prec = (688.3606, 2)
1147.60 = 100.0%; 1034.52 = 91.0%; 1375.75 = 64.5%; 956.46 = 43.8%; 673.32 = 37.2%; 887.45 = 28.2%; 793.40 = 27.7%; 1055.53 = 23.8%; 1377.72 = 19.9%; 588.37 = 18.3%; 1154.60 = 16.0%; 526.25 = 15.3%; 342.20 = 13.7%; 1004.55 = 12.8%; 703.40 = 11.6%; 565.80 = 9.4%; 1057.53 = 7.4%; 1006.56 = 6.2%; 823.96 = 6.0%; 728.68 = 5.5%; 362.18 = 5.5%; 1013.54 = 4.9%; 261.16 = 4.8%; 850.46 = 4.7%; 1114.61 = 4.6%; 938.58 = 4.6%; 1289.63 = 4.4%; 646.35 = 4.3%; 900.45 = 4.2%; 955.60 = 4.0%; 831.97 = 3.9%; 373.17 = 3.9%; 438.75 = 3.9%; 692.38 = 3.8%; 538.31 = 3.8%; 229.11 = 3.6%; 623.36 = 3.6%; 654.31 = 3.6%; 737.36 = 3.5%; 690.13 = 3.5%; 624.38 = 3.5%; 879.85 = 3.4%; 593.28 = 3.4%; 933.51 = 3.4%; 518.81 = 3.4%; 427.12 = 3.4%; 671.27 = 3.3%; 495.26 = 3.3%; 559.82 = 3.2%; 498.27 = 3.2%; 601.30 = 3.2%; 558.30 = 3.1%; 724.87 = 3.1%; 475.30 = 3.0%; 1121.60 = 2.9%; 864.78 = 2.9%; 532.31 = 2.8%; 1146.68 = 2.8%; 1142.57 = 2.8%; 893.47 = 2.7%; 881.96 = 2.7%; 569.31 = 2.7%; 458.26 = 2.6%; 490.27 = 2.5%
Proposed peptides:
1. DIIFK(+86.04)FYESK (very likely, 90%)
Modified residues: hydroxyisobutyrylation on K5 | Formula: C67H98N12O19 | Calculated monoisotopic mass: 1374.7071 Da | Error: -0.3 ppm | Intensity explained: 47% | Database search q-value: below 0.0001 | Protein match: COP9 signalosome complex subunit 1 (Gps1, Q99LD4) | Protein positions: 308-317 | Order not fixed by the main ion series: D1-I2, S9-K10
Labelled peaks: 261.16 internal IF, 342.20 b(3), 498.27 b(7)-H2O^2, 526.25 y(4), 588.37 internal IIFK(+86.04), 654.31 internal K(+86.04)FYE, 673.32 y(5), 703.40 b(5), 850.46 b(6), 887.45 y(6), 1013.54 b(7), 1034.52 y(7), 1142.57 b(8), 1147.60 y(8)

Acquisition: The material is from Mus musculus. Recorded for this sample: material: kidney. The proteins had been digested by trypsin. These spectra were measured on timsTOF Pro. Fragments with a clear isotope pattern were recalculated as singly charged ions.